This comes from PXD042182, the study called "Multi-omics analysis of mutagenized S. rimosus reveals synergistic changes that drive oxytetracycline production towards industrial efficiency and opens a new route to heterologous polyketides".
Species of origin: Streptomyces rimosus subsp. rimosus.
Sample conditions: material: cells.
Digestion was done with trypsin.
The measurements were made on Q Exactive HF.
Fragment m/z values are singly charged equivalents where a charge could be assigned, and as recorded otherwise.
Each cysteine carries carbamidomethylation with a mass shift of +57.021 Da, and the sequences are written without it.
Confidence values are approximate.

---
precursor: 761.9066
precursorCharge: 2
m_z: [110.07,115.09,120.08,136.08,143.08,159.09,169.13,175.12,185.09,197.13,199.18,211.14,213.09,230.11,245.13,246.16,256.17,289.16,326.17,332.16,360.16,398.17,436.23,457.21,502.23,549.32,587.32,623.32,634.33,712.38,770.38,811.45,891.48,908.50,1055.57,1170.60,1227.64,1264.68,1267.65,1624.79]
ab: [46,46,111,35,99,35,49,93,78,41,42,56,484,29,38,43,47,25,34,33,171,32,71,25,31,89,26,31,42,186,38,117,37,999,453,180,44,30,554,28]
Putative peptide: AALPDFPVYLFNR
Posterior probability: 99%
Chemical formula: C74H107N17O18; Monoisotopic mass: 1521.7980 Da; Precursor error: +0.4 ppm; Intensity explained: 83%; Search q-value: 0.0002; Neutral mass: 1521.799 Da
What each peak is: 115.09 a2+, 120.08 F immonium, 136.08 Y immonium, 143.08 b2+, 169.13 int(PV-CO), 175.12 y1+, 185.09 int(PD-CO), 197.13 int(PV), 211.14 int(LP), 213.09 int(PD), 245.13 int(FP), 256.17 b3+, 289.16 y2+, 326.17 int(LPD), 360.16 int(PDF), 436.23 y3+, 457.21 int(PDFP), 549.32 y4+, 634.33 y10++, 891.48 y7-NH3+, 908.50 y7+, 1055.57 y8+, 1170.60 y9+, 1267.65 y10+